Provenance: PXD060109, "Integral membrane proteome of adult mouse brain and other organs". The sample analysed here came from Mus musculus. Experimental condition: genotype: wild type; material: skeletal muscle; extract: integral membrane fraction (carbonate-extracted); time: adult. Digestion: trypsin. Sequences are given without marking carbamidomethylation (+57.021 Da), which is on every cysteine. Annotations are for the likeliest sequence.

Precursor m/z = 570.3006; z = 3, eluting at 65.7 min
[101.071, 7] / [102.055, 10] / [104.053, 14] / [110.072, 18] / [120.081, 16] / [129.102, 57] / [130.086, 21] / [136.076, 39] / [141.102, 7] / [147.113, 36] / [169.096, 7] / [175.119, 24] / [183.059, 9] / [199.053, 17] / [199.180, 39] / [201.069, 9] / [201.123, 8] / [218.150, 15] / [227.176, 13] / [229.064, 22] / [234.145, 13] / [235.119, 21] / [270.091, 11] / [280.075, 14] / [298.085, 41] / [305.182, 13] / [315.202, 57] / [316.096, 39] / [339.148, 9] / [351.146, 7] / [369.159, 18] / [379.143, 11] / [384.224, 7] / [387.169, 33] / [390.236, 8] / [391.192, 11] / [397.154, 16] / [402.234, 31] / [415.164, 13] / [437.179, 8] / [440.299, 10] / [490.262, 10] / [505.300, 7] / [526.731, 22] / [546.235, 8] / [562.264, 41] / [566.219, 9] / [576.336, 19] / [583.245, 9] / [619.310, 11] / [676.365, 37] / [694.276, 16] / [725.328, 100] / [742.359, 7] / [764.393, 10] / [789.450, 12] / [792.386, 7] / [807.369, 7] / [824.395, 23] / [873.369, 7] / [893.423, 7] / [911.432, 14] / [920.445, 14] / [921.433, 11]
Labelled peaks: 147.113 [y1 +K] | 234.145 [y2 +S] | 305.182 [y3 +A] | 505.300 [y5 +SL] | 676.365 [y7 +GN] | 789.450 [y8 +L] | 227.176 [b2 +IL] | 792.386 [b7] | 920.445 [b8 +Q] | 129.102 [y1-H2O] | 130.086 [y1-NH3] | 201.123 [y4-NH3++] | 199.180 [a2] | 764.393 [a7] | 437.179 [PHSD internal] | 566.219 [PHSDE internal] | 694.276 [PHSDEQ internal] | 101.071 [imm(Q)] | 102.055 [imm(E)] | 110.072 [imm(H)]
First choice: ILPHSDEQLGNSLASK (very high, 99%)
Elemental formula: C73H121N21O26; Backbone bonds with an ion: 8 of 15; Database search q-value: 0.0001; Protein: Patatin-like phospholipase domain-containing protein 7 (Pnpla7, A2AJ88); Protein positions: 425-440; Taxon: Mus musculus